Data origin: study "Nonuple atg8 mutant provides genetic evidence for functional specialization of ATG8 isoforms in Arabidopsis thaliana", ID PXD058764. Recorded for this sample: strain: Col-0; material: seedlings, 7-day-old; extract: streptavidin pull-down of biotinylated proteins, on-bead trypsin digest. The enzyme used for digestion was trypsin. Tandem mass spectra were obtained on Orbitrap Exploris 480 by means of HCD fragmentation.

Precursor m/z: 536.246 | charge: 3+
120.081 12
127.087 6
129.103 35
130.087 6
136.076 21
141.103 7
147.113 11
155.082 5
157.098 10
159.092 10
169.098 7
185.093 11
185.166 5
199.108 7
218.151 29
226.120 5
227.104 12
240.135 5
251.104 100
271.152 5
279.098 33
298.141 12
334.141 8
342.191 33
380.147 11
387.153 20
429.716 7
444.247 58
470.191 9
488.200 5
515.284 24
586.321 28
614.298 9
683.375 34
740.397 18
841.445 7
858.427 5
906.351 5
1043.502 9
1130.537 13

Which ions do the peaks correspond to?
m/z 127.087: int GP-CO
m/z 129.103: y_1-H2O
m/z 130.087: y_1-NH3
m/z 136.076: Imm-Y
m/z 141.103: int PA-CO
m/z 147.113: y_1
m/z 155.082: int GP
m/z 157.098: int PS-CO
m/z 169.098: int PA
m/z 185.093: int PS
m/z 199.108: int TP
m/z 218.151: y_2
m/z 226.120: int GPA
m/z 227.104: int PE
m/z 240.135: int PAA
m/z 251.104: a_2
m/z 279.098: b_2
m/z 298.141: int APE
m/z 342.191: y_7 2+
m/z 380.147: b_3
m/z 387.153: int PSSD
m/z 444.247: y_4
m/z 488.200: int PSSDT
m/z 515.284: y_5
m/z 586.321: y_6
m/z 614.298: y_13 2+
m/z 683.375: y_7
m/z 740.397: y_8
m/z 841.445: y_9
m/z 906.351: b_9-H2O
m/z 1043.502: y_11
m/z 1130.537: y_12

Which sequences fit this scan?
DYTPSSDTGPAAPEAK 99%

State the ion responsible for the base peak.
The ion at m/z 251.104 is a_2, corresponding to the first 2 residues (DY), charge 1+, minus CO.

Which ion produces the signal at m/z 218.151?
m/z 218.151 is assigned as y_2, that is, the last 2 residues (AK), charge 1+.